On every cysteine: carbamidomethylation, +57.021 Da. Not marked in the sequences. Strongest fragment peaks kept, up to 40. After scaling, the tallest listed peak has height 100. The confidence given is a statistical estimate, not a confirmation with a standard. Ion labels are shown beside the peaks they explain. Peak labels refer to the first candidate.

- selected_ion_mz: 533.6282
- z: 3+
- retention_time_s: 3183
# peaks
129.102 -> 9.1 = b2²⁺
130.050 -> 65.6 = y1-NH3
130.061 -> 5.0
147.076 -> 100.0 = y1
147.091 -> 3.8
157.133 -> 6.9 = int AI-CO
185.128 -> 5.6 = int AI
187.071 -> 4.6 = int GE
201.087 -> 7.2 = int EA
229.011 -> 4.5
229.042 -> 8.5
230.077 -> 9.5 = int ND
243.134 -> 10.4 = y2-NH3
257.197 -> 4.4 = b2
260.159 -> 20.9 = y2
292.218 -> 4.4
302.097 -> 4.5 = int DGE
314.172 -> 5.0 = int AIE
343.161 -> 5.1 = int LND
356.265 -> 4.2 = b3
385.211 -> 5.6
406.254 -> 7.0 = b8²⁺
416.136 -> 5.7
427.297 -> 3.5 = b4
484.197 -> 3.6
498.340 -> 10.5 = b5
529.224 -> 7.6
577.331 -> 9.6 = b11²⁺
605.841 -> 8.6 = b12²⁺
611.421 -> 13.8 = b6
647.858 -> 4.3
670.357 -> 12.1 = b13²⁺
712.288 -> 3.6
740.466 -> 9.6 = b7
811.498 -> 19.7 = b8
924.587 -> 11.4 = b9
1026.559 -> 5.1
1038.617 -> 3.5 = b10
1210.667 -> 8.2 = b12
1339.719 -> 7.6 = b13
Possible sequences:
1) KKVAAIEALNDGELQ - near certain
Modified residues: none
Formula: C69H119N19O24
Monoisotopic mass: 1597.8675 Da
Share of listed intensity explained: 86%
Bond coverage: 13 of 14
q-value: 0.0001
Measured neutral mass: 1597.863 Da

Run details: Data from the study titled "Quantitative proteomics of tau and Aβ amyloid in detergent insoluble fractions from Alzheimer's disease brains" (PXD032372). The material is from Homo sapiens. Digestion enzyme: Lys-N. Setup: Orbitrap Eclipse, HCD.